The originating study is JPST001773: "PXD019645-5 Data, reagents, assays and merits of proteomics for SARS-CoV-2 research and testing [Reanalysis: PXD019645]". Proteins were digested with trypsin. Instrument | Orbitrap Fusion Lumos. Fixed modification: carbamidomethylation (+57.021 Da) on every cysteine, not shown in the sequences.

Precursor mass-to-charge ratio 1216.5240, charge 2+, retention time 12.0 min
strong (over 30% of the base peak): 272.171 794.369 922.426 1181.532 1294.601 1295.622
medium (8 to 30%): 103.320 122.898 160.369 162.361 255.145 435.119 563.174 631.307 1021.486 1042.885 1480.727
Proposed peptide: GDM[+15.9949]DQIM[+15.9949]ESVLCVQYTEEPR
Posterior probability: 99%
Modifications: oxidation on M3 and oxidation on M7 | Calculated mass: 2431.0342 Da | Precursor mass error: -0.3 ppm | Intensity explained: 80% | Bonds covered: 10 of 19 | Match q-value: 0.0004 | Precursor neutral mass: 2431.033 Da
Explained peaks:
m/z 255.145: y2-NH3
m/z 272.171: y2
m/z 435.119: b4
m/z 563.174: b5
m/z 631.307: y5
m/z 794.369: y6
m/z 922.426: y7
m/z 1021.486: y8
m/z 1181.532: y9
m/z 1294.601: y10
m/z 1480.727: y12